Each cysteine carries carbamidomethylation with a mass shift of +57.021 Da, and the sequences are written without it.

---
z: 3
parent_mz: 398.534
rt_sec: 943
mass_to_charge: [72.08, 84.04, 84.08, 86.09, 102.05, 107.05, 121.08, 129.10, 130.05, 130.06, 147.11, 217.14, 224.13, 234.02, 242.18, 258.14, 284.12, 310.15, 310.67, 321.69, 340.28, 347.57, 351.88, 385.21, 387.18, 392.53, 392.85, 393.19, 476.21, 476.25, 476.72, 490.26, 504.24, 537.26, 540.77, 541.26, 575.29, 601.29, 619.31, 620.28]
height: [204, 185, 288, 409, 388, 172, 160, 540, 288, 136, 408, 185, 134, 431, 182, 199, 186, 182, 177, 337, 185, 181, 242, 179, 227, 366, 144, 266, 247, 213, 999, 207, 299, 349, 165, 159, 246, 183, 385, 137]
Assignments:
mz,ion
147.11,y1
490.26,y4
619.31,y5
310.15,y5^2+
504.24,b4
575.29,b5
129.10,y1-H2O
601.29,y5-H2O
476.25,a4
392.53,precursor-H2O^3+
72.08,V immonium
84.08,K-NH3 immonium
Candidate: FQEVAESQQK
Est. probability: 90%
PTMs: none
Monoisotopic mass: 1192.5724 Da
Explained intensity: 33%
Backbone bonds with an ion: 4 of 9
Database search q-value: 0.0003
Observed mass: 1192.580 Da
Order not fixed by the main ion series: F1-V4, S7-Q9

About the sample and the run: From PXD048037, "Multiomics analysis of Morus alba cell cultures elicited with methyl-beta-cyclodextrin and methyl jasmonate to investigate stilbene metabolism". Species sampled: Morus alba. The sample: material: suspension culture cells; extract: total protein, phenol extraction, tryptic digest; treatment: control (unelicited); time: 72 h. Proteins were cut into peptides with trypsin. Instrument: 6550 iFunnel Q-TOF LC/MS; fragmentation: CID.